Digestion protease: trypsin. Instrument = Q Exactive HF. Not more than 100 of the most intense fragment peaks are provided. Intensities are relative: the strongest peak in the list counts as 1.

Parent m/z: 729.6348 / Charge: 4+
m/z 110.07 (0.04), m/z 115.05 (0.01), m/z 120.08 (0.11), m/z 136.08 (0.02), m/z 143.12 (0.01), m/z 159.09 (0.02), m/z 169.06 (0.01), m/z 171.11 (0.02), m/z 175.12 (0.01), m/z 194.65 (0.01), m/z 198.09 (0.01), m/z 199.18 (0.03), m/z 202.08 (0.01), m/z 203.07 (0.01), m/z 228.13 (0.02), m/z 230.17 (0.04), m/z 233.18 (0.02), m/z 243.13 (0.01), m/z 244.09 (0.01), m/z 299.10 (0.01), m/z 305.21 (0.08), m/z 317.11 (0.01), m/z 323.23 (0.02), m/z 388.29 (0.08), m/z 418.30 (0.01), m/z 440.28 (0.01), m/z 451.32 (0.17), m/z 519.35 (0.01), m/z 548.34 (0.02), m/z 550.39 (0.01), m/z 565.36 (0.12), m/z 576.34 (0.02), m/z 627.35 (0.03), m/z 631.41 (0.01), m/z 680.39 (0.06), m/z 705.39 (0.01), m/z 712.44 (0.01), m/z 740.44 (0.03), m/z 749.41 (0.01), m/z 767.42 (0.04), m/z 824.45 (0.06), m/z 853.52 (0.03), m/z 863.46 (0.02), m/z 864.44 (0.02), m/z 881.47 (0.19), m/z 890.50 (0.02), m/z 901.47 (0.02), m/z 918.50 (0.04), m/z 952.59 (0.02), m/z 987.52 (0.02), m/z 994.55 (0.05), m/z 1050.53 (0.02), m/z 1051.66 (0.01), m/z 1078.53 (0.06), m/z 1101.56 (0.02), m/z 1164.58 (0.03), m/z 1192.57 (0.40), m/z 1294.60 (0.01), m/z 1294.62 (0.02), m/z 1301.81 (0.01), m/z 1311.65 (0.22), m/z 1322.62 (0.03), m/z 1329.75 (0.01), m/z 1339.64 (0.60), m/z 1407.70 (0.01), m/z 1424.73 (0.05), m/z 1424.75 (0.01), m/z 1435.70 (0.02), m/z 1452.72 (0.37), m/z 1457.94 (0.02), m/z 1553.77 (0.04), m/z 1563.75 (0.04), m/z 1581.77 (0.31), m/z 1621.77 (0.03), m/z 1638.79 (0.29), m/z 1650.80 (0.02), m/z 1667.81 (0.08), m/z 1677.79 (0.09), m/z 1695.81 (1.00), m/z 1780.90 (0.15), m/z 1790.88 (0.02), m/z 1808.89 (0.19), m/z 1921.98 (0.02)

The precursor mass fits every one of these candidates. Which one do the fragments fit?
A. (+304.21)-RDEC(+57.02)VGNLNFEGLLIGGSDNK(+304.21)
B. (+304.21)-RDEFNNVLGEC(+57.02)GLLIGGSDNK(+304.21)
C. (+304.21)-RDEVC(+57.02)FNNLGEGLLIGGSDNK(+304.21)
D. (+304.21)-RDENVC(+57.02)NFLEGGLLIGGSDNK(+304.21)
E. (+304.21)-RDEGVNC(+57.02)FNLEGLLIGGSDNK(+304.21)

Chosen: D ((+304.21)-RDENVC(+57.02)NFLEGGLLIGGSDNK(+304.21)). The b and y ion matches total 13 for A, 14 for B, 15 for C, 19 for D and 13 for E.

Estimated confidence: 0.99
Fragment matches:
m/z 451.32: y1
m/z 565.36: y2
m/z 680.39: y3
m/z 767.42: y4
m/z 824.45: y5
m/z 881.47: y6
m/z 994.55: y7
m/z 576.34: b2
m/z 705.39: b3
m/z 918.50: b5
m/z 1078.53: b6
m/z 1192.57: b7
m/z 1339.64: b8
m/z 1452.72: b9
m/z 1581.77: b10
m/z 1638.79: b11
m/z 1695.81: b12
m/z 1808.89: b13
m/z 1921.98: b14
m/z 749.41: y4-H2O
m/z 863.46: y6-H2O
m/z 864.44: y6-NH3
m/z 901.47: b5-NH3
m/z 1322.62: b8-NH3
m/z 1435.70: b9-NH3
m/z 1563.75: b10-H2O
m/z 1621.77: b11-NH3
m/z 1677.79: b12-H2O
m/z 1790.88: b13-H2O
m/z 890.50: a5
m/z 1050.53: a6
m/z 1164.58: a7
m/z 1311.65: a8
m/z 1424.73: a9
m/z 1553.77: a10
m/z 1667.81: a12
m/z 1780.90: a13
m/z 115.05: GG internal
m/z 143.12: GL-CO internal
m/z 171.11: GL internal
m/z 202.08: GGS internal
m/z 203.07: SD internal
m/z 228.13: GGL internal
m/z 243.13: LE internal
m/z 244.09: EN internal
m/z 299.10: SDN-H2O internal
m/z 317.11: SDN internal
m/z 120.08: imm(F)
m/z 305.21: tag ion